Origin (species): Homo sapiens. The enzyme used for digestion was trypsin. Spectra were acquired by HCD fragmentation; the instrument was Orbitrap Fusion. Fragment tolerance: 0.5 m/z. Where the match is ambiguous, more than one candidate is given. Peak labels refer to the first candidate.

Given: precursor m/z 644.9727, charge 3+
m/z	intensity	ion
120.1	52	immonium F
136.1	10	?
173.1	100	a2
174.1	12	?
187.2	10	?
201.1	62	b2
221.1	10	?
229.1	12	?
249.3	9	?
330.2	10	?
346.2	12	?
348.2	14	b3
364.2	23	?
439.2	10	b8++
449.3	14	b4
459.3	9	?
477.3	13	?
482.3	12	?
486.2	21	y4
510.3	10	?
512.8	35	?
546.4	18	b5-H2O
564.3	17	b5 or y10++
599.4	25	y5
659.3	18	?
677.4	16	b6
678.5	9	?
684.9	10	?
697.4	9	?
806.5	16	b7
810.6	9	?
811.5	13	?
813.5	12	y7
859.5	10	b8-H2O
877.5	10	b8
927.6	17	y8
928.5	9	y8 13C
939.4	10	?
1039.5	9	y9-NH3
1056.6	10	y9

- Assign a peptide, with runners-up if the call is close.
  SLFTDLEAENDVLHC[Carbamidomethyl]VA
Posterior probability: 99%
Alternative assignments: none found